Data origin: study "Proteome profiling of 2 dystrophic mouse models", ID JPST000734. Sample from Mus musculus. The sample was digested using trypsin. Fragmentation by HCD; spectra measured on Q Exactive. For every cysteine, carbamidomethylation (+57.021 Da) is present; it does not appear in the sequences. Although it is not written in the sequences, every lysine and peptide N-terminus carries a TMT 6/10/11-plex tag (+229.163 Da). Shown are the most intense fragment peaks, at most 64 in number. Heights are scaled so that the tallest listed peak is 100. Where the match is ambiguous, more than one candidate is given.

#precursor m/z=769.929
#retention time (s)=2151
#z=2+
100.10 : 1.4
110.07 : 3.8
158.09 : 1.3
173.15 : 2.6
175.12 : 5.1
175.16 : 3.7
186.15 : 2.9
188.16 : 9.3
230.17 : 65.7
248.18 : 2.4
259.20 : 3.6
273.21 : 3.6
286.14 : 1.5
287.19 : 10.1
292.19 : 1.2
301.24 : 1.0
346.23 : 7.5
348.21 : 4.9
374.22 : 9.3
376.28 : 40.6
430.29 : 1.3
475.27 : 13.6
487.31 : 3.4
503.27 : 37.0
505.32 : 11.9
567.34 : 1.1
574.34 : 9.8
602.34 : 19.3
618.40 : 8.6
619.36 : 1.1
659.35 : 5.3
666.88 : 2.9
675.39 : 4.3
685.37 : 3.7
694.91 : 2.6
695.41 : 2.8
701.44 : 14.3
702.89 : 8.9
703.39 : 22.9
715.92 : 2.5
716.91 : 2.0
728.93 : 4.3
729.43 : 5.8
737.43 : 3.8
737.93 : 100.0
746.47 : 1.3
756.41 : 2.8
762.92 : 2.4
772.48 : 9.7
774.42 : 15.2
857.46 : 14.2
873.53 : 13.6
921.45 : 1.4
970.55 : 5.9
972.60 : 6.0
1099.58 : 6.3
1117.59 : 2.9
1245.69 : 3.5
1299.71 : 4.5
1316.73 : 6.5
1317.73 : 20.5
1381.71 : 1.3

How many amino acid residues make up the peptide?
The peptide has 10 residues.

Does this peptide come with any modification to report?
The answer is yes: oxidation on M7.

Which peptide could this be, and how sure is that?
GSEVTAM[Oxidation]LEK, 99%

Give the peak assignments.
376.28: y1
505.32: y2
618.40: y3
287.19: b1
374.22: b2
503.27: b3
602.34: b4
703.39: b5
774.42: b6
921.45: b7
487.31: y2-H2O
701.44: y4-CH4SO
772.48: y5-CH4SO
873.53: y6-CH4SO
972.60: y7-CH4SO
685.37: b5-H2O
756.41: b6-H2O
857.46: b7-CH4SO
970.55: b8-CH4SO
1099.58: b9-CH4SO
259.20: a1
346.23: a2
475.27: a3
574.34: a4
675.39: a5
737.93: precursor-CH4SO^2+
230.17: whole tag